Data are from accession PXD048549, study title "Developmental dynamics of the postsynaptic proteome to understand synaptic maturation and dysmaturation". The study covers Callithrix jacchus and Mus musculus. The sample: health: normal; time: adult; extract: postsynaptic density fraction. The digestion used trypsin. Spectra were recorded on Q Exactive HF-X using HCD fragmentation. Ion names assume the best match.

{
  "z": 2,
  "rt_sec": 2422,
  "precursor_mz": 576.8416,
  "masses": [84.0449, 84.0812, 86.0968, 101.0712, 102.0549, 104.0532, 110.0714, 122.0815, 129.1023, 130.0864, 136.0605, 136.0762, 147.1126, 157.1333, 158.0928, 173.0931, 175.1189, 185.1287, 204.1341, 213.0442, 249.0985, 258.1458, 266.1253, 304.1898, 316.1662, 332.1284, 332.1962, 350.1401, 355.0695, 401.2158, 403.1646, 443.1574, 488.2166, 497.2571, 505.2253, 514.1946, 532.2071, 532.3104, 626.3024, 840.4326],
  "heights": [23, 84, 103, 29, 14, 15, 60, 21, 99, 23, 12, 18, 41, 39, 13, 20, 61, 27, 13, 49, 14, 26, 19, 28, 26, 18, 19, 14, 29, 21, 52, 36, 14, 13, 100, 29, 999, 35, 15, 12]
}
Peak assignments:
147.1126  y1 +K
204.1341  y2 +G
332.1962  y4 +GA
532.3104  y6 +LS
129.1023  y1-H2O
130.0864  y1-NH3
258.1458  y3-NH3
401.2158  y5-H2O
84.0449  Imm-E-H2O
84.0812  Imm-K-NH3
86.0968  Imm-L/I
102.0549  Imm-E
110.0714  Imm-H
Match: KLLEHLSGAGK
Estimated probability: 90%
Modifications: none
Calculated mass: 1151.6663 Da
Intensity explained: 25%
Bonds covered: 4 of 10
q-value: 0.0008
Protein: ATP-dependent 6-phosphofructokinase (PFKP, F6UP74)
Order taken from the database: K1-H5, L6-S7, G8-A9